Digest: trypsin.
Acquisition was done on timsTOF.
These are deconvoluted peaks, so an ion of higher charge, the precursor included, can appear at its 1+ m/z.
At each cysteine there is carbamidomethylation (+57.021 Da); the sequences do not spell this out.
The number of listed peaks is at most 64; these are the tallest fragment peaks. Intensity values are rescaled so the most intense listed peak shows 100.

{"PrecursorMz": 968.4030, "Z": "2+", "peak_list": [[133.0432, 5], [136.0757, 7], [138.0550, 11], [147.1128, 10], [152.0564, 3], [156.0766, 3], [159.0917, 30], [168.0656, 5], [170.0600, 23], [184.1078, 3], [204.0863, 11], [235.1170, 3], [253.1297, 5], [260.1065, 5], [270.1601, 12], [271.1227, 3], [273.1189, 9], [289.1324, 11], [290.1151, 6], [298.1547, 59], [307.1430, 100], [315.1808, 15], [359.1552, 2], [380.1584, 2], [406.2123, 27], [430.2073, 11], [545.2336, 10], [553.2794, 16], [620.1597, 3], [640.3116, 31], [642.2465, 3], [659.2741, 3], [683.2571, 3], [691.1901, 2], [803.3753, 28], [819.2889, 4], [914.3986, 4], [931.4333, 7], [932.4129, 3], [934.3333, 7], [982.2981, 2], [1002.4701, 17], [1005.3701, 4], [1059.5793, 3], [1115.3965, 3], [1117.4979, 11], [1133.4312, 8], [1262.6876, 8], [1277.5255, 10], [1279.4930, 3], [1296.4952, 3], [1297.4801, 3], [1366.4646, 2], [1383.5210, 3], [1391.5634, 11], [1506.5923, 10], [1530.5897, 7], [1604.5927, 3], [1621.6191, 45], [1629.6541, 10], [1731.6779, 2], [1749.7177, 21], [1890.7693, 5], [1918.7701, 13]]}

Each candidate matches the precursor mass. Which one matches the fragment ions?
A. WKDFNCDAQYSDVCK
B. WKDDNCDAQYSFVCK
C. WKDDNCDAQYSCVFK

B, sequence WKDDNCDAQYSFVCK. b and y ions matched in the spectrum: 10 for A, 25 for B and 21 for C.

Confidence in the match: 99%
Labelled peaks:
mz,ion
147.1128,y1
307.1430,y2
406.2123,y3
553.2794,y4
640.3116,y5
803.3753,y6
931.4333,y7
1002.4701,y8
1117.4979,y9
1277.5255,y10
1391.5634,y11
1506.5923,y12
1621.6191,y13
1749.7177,y14
315.1808,b2
430.2073,b3
545.2336,b4
659.2741,b5
934.3333,b7
1005.3701,b8
1133.4312,b9
1296.4952,b10
1383.5210,b11
1530.5897,b12
1629.6541,b13
289.1324,y2-18
290.1151,y2-17
914.3986,y7-17
1604.5927,y13-17
298.1547,b2-17
642.2465,b5-17
683.2571,b11-18^2
260.1065,internal VC
359.1552,internal KDD
133.0432,C(cam) immonium
136.0757,Y immonium
159.0917,W immonium